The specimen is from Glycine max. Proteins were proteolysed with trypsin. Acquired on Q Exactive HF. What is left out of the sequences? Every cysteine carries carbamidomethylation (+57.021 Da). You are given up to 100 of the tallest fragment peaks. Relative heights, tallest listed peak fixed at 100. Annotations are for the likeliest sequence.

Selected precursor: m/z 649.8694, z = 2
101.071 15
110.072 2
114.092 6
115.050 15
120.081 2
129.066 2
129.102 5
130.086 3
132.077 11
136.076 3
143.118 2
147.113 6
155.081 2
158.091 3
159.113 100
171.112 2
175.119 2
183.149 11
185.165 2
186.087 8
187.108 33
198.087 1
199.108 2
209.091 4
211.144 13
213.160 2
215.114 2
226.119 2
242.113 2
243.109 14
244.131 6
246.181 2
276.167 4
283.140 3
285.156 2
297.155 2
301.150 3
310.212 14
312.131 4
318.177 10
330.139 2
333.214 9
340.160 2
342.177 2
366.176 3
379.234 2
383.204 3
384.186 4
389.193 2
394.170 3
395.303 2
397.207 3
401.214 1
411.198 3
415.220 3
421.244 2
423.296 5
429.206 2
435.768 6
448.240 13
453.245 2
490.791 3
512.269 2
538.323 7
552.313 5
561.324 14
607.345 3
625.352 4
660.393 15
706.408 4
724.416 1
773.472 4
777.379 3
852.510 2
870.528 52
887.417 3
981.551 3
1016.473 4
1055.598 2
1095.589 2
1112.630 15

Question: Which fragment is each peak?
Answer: a2 at 159.113; y8 at 870.528; b2 at 187.108; y11 at 1112.630; y6 at 660.393; imm Q at 101.071; int GG at 115.050; int PIV at 310.212; y5 at 561.324; int GGQ at 243.109; int PI at 211.144; y4 at 448.240; int PI-CO at 183.149; y3 at 333.214; int GQ at 186.087; int PIVID at 538.323; b3 at 244.131; y1 at 147.113; y8++ at 435.768; int PIVI at 423.296; y1-H2O at 129.102; y7 at 773.472; int PIVIDS at 625.352; b4 at 301.150; int GQ-CO at 158.091; b4-H2O at 283.140; y1-NH3 at 130.086; int VIDS at 415.220; b5-H2O at 411.198; y9-H2O++ at 490.791; b3-H2O at 226.119; int VGGQ at 342.177; y8-H2O at 852.510; b5 at 429.206; int IV at 213.160; int IV-CO at 185.165; y2 at 246.181; int GGQP at 340.160; a5 at 401.214

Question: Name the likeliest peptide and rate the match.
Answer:
1) SVGGQPIVIDSVK (99%)

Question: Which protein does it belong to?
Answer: Glutamate-1-semialdehyde 2,1-aminomutase, chloroplastic (GSA1, P45621), residues 69 to 81 (shared; other genes: 3).

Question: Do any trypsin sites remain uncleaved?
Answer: No site was missed.

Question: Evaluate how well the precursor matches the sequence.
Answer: theoretical_mz=649.8694; error=+0.1 ppm.

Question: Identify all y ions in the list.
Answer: y1, y2, y3, y4, y5, y6, y7, y8 and y11.